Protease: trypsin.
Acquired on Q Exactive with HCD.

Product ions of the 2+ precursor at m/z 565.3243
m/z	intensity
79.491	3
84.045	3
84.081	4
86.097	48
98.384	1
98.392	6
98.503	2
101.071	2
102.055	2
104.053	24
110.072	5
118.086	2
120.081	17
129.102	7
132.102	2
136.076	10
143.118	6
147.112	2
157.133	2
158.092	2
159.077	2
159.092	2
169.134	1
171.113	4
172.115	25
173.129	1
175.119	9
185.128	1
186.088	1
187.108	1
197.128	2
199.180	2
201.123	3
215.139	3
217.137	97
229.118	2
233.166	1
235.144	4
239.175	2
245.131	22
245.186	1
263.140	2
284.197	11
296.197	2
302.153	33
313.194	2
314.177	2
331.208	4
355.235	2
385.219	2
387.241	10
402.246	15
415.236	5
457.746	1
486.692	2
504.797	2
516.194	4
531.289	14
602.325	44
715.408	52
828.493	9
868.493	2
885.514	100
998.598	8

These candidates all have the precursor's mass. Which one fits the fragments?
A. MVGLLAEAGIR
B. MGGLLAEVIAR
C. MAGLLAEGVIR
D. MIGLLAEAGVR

Answer: D (MIGLLAEAGVR). Ion matches (b and y): 2 for A, 2 for B, 2 for C and 12 for D.

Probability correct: 99%
Ion assignments: 84.045 is Imm-E-H2O, 86.097 is Imm-L/I, 102.055 is Imm-E, 104.053 is Imm-M, 143.118 is IG-CO internal, 157.133 is LA-CO internal, 158.092 is y1-NH3, 171.113 is IG internal, 175.119 is y1, 185.128 is LA internal, 217.137 is a2, 245.131 is b2, 284.197 is IGL internal, 302.153 is b3, 331.208 is y3, 355.235 is GLLA internal, 385.219 is y4-NH3, 387.241 is a4, 402.246 is y4, 415.236 is b4, 531.289 is y5, 602.325 is y6, 715.408 is y7, 828.493 is y8, 868.493 is y9-NH3, 885.514 is y9, 998.598 is y10